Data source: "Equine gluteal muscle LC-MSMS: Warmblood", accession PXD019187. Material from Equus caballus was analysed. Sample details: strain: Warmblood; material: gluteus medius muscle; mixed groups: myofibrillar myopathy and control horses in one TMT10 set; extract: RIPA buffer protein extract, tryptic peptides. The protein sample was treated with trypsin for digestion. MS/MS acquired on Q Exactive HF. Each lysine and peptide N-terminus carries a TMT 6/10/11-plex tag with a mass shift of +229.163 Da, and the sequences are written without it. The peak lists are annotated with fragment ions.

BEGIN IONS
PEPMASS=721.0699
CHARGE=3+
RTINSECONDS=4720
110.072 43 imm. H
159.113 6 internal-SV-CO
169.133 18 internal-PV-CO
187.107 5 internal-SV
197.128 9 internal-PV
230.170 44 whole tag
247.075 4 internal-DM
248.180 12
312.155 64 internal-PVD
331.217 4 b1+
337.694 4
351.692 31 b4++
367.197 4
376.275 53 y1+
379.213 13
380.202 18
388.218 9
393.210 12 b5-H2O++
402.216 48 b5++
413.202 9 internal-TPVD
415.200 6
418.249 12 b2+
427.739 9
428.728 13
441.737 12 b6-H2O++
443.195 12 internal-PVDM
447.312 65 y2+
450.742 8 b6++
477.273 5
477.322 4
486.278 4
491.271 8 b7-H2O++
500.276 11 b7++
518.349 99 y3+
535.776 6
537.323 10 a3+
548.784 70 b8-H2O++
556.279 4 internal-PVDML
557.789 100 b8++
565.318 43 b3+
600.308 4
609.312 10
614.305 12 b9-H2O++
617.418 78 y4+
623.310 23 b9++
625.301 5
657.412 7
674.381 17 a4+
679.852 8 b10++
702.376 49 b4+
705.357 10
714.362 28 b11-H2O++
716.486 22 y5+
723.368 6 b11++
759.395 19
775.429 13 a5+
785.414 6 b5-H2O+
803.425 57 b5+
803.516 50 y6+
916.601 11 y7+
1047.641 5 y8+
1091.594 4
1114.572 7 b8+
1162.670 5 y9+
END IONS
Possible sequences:
* TSFHTPVDMLSVVAAK | high
Mods: only the fixed ones | Cleavages seen: 15 of 15 | Protein: Nebulin (NEB, F6U1P4) | Position in protein: 1863-1878